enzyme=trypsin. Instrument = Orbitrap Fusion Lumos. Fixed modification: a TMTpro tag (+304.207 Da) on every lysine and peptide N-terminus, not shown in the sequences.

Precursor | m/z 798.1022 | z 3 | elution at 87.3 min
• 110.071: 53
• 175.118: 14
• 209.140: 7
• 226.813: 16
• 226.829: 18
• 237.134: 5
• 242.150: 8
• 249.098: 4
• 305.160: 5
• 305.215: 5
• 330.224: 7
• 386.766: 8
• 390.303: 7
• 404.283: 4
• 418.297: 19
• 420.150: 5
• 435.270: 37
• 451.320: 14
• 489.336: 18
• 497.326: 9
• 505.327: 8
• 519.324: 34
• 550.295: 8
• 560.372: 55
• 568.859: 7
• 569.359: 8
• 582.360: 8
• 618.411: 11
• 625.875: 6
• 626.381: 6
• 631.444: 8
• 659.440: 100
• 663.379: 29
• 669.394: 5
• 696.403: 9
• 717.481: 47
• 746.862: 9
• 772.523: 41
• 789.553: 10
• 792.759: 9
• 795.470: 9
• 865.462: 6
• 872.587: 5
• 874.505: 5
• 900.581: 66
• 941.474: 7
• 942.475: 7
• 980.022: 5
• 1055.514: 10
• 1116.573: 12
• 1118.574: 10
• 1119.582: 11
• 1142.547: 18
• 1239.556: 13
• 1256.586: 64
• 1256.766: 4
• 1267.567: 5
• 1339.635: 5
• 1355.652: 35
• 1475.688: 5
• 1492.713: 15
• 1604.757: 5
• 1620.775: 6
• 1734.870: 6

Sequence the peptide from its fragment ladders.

From precursor m/z 798.1022 and charge 3+, the neutral mass comes to 2391.285 Da.

Starting from water plus a proton (19.018), the y series reads from the C-terminus:
y1 175.118: +156.100 = R
y3 435.270: +260.152 = maybe F + L/I; order not shown
y4 550.295: +115.025 = D
y5 663.379: +113.084 = L/I
y7 941.474: +278.095 = maybe D + Y, or F + M, or M + M(+15.99); order not shown
y8 1055.514: +114.040 = N
y9 1142.547: +87.033 = S
y10 1256.586: +114.039 = N
y11 1355.652: +99.066 = V
y12 1492.713: +137.061 = H
y13 1620.775: +128.062 = Q
Intact peptide (MH+) less the final y ion: 771.52 = a gap, not read here

b ladder, starting at 1.007 for a proton, read from the N-terminus:
b1 418.297: +417.290 = L/I with the terminal +304.21
b2 489.336: +71.039 = A
b3 560.372: +71.036 = A
b4 659.440: +99.068 = V
b5 772.523: +113.083 = L/I
b6 900.581: +128.058 = Q

Sequence with mass gaps: LAAVLQHVNSN(278.095 Da)LD(260.152 Da)R. L stands for leucine or isoleucine, which have the same mass.

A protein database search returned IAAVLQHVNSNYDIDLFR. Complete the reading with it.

278.095: YD, 278.090 by calculation
260.152: LF, 260.152 by calculation
Calculated mass 2391.287 Da; observed 2391.285 Da.

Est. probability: 99%
Assignments:
- y_1+, 175.118
- y_3+, 435.270
- y_4+, 550.295
- y_5+, 663.379
- y_7+, 941.474
- y_8+, 1055.514
- y_9+, 1142.547
- y_10+, 1256.586
- y_11+, 1355.652
- y_12+, 1492.713
- y_12++, 746.862
- y_13+, 1620.775
- b_1+, 418.297
- b_2+, 489.336
- b_3+, 560.372
- b_4+, 659.440
- b_5+, 772.523
- b_6+, 900.581
- b_7++, 519.324
- b_8++, 568.859
- b_9++, 625.875
- b_10++, 669.394
- b_13++, 865.462
- y_2-NH3+, 305.160
- y_10-NH3+, 1239.556
- y_12-NH3+, 1475.688
- a_1+, 390.303
- a_4+, 631.444
- a_6+, 872.587
- internal HV-CO, 209.140
- internal HV, 237.134
- internal LQ, 242.150
- imm. H, 110.071
- whole tag, 305.215
- b_8++ 13C, 569.359
- b_9++ 13C, 626.381
- y_7+ 13C, 942.475